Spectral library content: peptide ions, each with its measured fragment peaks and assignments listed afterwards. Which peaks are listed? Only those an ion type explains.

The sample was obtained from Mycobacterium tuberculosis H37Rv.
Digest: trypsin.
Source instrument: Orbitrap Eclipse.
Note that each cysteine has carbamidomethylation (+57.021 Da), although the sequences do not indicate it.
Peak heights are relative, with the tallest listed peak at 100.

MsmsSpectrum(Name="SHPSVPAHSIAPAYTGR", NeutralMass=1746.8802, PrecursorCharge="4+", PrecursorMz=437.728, productMz=[110.071, 136.076, 157.134, 158.092, 175.119, 185.129, 197.104, 201.123, 215.113, 225.098, 232.141, 316.163, 333.188, 407.204, 441.714, 450.720, 490.246, 496.251, 498.256, 507.262, 508.256, 542.781, 549.278, 567.288, 577.306, 658.333, 676.340], I=[23, 54, 30, 14, 29, 8, 14, 8, 8, 100, 22, 7, 59, 17, 21, 40, 7, 52, 19, 11, 7, 20, 7, 19, 13, 10, 18], assignment=["immonium H", "immonium Y", "int IA-28", "y1-17", "y1", "int IA", "a2", "int SI", "y2-17", "b2", "y2", "y3-17", "y3", "b8^2", "b9-18^2", "b9^2", "b5-18", "y4", "b10-18^2", "b10^2", "b5", "b11^2", "y5-18", "y5", "int PAHSIA", "b7-18", "b7"])
Posterior probability: 99%

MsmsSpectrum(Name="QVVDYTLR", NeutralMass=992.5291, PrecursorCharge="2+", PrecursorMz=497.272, productMz=[136.075, 175.118, 200.139, 210.123, 389.252, 488.268, 552.312, 667.339, 766.410], I=[37, 41, 51, 29, 24, 53, 70, 98, 100], assignment=["immonium Y", "y1", "a2", "b2-18", "y3", "precursor-18^2", "y4", "y5", "y6"])
Posterior probability: 99%

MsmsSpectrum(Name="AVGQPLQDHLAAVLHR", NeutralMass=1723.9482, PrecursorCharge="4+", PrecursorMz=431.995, productMz=[110.071, 143.118, 158.093, 171.113, 175.119, 183.149, 186.087, 211.145, 312.179, 339.203, 425.264, 454.232, 457.262, 458.780, 516.295, 524.333, 571.315, 571.812, 580.323, 591.291, 595.369, 636.865, 666.407, 676.386, 685.391, 704.378, 779.491, 916.546, 1031.582, 1159.632], I=[19, 93, 12, 22, 44, 36, 26, 13, 19, 10, 33, 16, 10, 15, 11, 23, 15, 24, 11, 31, 40, 21, 100, 10, 43, 11, 43, 28, 27, 11], assignment=["immonium H", "a2", "y1-17", "b2", "y1", "int PL-28", "int GQ", "int PL", "y2", "int QPL", "y3", "int PLQD", "y12^3", "y8^2", "y9^2", "y4", "y10-18^2", "y10-17^2", "y10^2", "int PLQDH", "y5", "y11^2", "y6", "b7-18", "y12^2", "int PLQDHL", "y7", "y8", "y9", "y10"])
Posterior probability: 99%

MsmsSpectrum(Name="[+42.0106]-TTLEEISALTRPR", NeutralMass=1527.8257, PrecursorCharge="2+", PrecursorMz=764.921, productMz=[175.119, 215.139, 227.102, 272.171, 340.186, 358.198, 457.283, 487.241, 512.297, 521.803, 616.283, 625.382, 642.871, 693.381, 696.416, 713.430, 755.915, 783.449, 800.474, 896.530, 913.550, 1025.570, 1042.600, 1154.613, 1171.637, 1257.667], I=[54, 20, 76, 52, 43, 76, 42, 76, 20, 44, 44, 27, 29, 30, 25, 19, 100, 77, 60, 38, 38, 42, 39, 41, 35, 29], assignment=["y1", "int TL", "b2-18", "y2", "b3-18", "b3", "y8^2", "b4", "y4-17", "y9^2", "b5", "y5-17", "y11^2", "y12^2", "y6-17", "y6", "precursor-18^2", "y7-17", "y7", "y8-17", "y8", "y9-17", "y9", "y10-17", "y10", "b11"])
Posterior probability: 99%